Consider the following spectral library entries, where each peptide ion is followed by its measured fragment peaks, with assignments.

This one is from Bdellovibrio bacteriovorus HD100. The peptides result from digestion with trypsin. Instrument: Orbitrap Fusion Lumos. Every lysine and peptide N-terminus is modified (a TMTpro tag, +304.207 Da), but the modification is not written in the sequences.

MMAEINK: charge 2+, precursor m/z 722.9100
- x:226.822 rel:349
- x:230.170 rel:219
- x:232.177 rel:39
- x:233.180 rel:151
- x:248.193 rel:24
- x:304.230 rel:24
- x:305.214 rel:324 ion:cleaved tag
- x:332.127 rel:49 ion:int(MAE)
- x:387.201 rel:21
- x:388.287 rel:152
- x:404.225 rel:29
- x:408.260 rel:199 ion:a1+
- x:410.242 rel:28
- x:436.254 rel:667 ion:b1+
- x:436.292 rel:36
- x:443.365 rel:20
- x:451.319 rel:412 ion:y1+
- x:477.019 rel:28
- x:517.309 rel:33
- x:539.299 rel:66 ion:a2+
- x:548.336 rel:46 ion:y2-NH3+
- x:565.362 rel:596 ion:y2+
- x:567.294 rel:423 ion:b2+
- x:606.243 rel:22
- x:608.330 rel:20
- x:610.335 rel:61 ion:a3+
- x:638.330 rel:364 ion:b3+
- x:646.354 rel:25
- x:678.445 rel:441 ion:y3+
- x:700.394 rel:43
- x:713.901 rel:83 ion:precursor-H2O++
- x:714.395 rel:132 ion:precursor-NH3++
- x:739.378 rel:115 ion:a4+
- x:745.363 rel:22
- x:767.373 rel:999 ion:b4+
- x:789.476 rel:35 ion:y4-H2O+
- x:807.488 rel:290 ion:y4+
- x:848.428 rel:31
- x:852.457 rel:108 ion:a5+
- x:853.447 rel:23
- x:878.524 rel:316 ion:y5+
- x:880.457 rel:496 ion:b5+
- x:897.489 rel:22
- x:966.509 rel:38 ion:a6+
- x:979.471 rel:37
- x:992.544 rel:25 ion:y6-NH3+
- x:994.500 rel:307 ion:b6+
- x:995.489 rel:102
- x:1009.564 rel:363 ion:y6+
- x:1011.526 rel:32
- x:1012.508 rel:138
- x:1058.520 rel:25
- x:1059.529 rel:25
- x:1060.528 rel:32
- x:1122.550 rel:29
- x:1140.604 rel:161
- x:1141.622 rel:27
- x:1215.650 rel:150
- x:1266.656 rel:140
- x:1272.672 rel:109
- x:1283.676 rel:973
- x:1287.686 rel:662
- x:1289.693 rel:778
- x:1317.677 rel:22
Est. probability: 0.99

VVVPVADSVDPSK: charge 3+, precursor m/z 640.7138
- x:213.087 rel:13 ion:int(DP)
- x:226.822 rel:134
- x:230.170 rel:41
- x:256.092 rel:55 ion:int(ADS-H2O)
- x:268.165 rel:58 ion:int(PVA)
- x:274.103 rel:25 ion:int(ADS)
- x:284.123 rel:15
- x:290.150 rel:21
- x:301.712 rel:34
- x:305.214 rel:43 ion:cleaved tag
- x:318.205 rel:178 ion:y3++
- x:350.240 rel:173
- x:375.719 rel:27 ion:y4++
- x:376.287 rel:29 ion:a1+
- x:383.192 rel:164 ion:int(PVAD)
- x:388.287 rel:22
- x:399.773 rel:68
- x:404.282 rel:150 ion:b1+
- x:417.161 rel:17 ion:int(DSVD)
- x:435.292 rel:28
- x:450.316 rel:15
- x:451.320 rel:256 ion:y1+
- x:452.213 rel:55
- x:452.251 rel:17
- x:470.224 rel:22 ion:int(PVADS)
- x:503.350 rel:325 ion:b2+
- x:520.303 rel:28
- x:522.358 rel:88
- x:538.351 rel:218 ion:y2+
- x:548.335 rel:21
- x:550.387 rel:24
- x:574.424 rel:44 ion:a3+
- x:601.416 rel:53
- x:602.419 rel:999 ion:b3+
- x:634.399 rel:25
- x:635.404 rel:605 ion:y3+
- x:652.330 rel:38
- x:684.318 rel:24
- x:708.435 rel:22
- x:750.430 rel:207 ion:y4+
- x:770.546 rel:24 ion:a5+
- x:783.370 rel:60
- x:785.370 rel:39
- x:798.397 rel:19
- x:798.539 rel:160 ion:b5+
- x:823.461 rel:15
- x:849.458 rel:105
- x:861.909 rel:16
- x:869.573 rel:34 ion:b6+
- x:896.453 rel:15
- x:897.459 rel:15
- x:961.462 rel:23
- x:962.532 rel:11
- x:963.552 rel:14
- x:984.602 rel:31 ion:b7+
- x:1053.625 rel:61 ion:b8-H2O+
- x:1071.638 rel:17 ion:b8+
- x:1118.575 rel:11
- x:1119.583 rel:13
- x:1122.587 rel:30 ion:y8+
- x:1123.590 rel:47
- x:1124.597 rel:53
- x:1147.582 rel:20
- x:1211.575 rel:11
Est. probability: 0.99